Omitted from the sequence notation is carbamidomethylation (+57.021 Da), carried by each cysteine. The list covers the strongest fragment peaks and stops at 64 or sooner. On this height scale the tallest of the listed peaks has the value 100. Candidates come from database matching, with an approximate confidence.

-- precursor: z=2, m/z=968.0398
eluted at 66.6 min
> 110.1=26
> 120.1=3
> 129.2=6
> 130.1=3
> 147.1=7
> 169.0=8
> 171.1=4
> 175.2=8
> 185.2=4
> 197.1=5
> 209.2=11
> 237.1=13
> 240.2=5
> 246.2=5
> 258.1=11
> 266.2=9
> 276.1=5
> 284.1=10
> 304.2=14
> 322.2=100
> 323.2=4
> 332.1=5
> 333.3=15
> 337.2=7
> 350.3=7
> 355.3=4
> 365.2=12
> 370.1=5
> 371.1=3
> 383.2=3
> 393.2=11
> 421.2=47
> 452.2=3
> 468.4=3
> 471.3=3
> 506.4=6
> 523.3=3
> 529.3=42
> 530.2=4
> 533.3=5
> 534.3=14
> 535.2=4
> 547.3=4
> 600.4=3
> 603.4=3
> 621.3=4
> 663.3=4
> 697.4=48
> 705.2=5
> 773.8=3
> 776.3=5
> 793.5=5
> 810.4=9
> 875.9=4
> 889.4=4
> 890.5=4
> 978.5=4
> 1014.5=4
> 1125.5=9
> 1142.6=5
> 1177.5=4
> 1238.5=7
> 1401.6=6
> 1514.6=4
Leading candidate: ALHVISGDQGFLPAPVSVK (0.99)
Mods: none | Calculated monoisotopic mass: 1934.0625 Da | Matched intensity: 66% | Order not shown by the fragments: A1-L2, G7-D8, P15-V16
Peaks accounted for:
> 110.1=26 <H immonium>
> 120.1=3 <F immonium>
> 129.2=6 <?>
> 130.1=3 <?>
> 147.1=7 <y1>
> 169.0=8 <?>
> 171.1=4 <?>
> 175.2=8 <?>
> 185.2=4 <b2>
> 197.1=5 <?>
> 209.2=11 <?>
> 237.1=13 <?>
> 240.2=5 <?>
> 246.2=5 <y2>
> 258.1=11 <?>
> 266.2=9 <?>
> 276.1=5 <?>
> 284.1=10 <?>
> 304.2=14 <b3-H2O>
> 322.2=100 <b3>
> 323.2=4 <?>
> 332.1=5 <?>
> 333.3=15 <y3>
> 337.2=7 <?>
> 350.3=7 <?>
> 355.3=4 <?>
> 365.2=12 <?>
> 370.1=5 <?>
> 371.1=3 <?>
> 383.2=3 <?>
> 393.2=11 <a4>
> 421.2=47 <b4>
> 452.2=3 <?>
> 468.4=3 <?>
> 471.3=3 <?>
> 506.4=6 <a5>
> 523.3=3 <?>
> 529.3=42 <y5>
> 530.2=4 <y5 M+1>
> 533.3=5 <?>
> 534.3=14 <b5>
> 535.2=4 <b5 M+1>
> 547.3=4 <?>
> 600.4=3 <y6>
> 603.4=3 <b6-H2O>
> 621.3=4 <b6>
> 663.3=4 <?>
> 697.4=48 <y7>
> 705.2=5 <?>
> 773.8=3 <?>
> 776.3=5 <?>
> 793.5=5 <?>
> 810.4=9 <y8>
> 875.9=4 <y17 2+>
> 889.4=4 <?>
> 890.5=4 <?>
> 978.5=4 <b10>
> 1014.5=4 <y10>
> 1125.5=9 <b11>
> 1142.6=5 <y11>
> 1177.5=4 <?>
> 1238.5=7 <b12>
> 1401.6=6 <y14>
> 1514.6=4 <?>

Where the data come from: Derived from Salmonella phage SPN3US. Sample conditions: material: cells; medium: M9CA medium with glucose. Enzyme: trypsin. Spectrometer: Orbitrap Fusion Lumos. Expect fragment mass errors of up to 0.5 m/z.